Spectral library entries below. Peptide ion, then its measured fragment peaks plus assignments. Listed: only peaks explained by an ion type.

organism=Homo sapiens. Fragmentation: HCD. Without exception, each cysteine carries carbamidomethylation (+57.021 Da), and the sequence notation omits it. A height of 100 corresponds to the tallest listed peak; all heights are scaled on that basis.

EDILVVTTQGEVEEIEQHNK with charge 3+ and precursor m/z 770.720
129.103	16	y1-H2O
201.123	10	int(VT)
213.160	16	int(LV)
227.066	38	b2-H2O
230.115	14	int(TQ)
245.076	97	b2
261.156	17	y2
312.228	11	int(LVV)
330.165	10	a3
340.150	40	b3-H2O
358.160	100	b3
398.214	23	y3
443.250	12	a4
453.234	41	b4-H2O
471.247	49	b4
655.317	34	y5
761.864	46	y13-H2O(2+)
768.407	19	y6
821.389	52	y14(2+)
870.924	58	y15(2+)
871.421	67	y15(2+) iso1
897.454	18	y7
920.455	52	y16(2+)
976.998	20	y17(2+)
1026.480	62	y8
1125.552	37	y9
1311.629	72	y11
Confidence: almost certain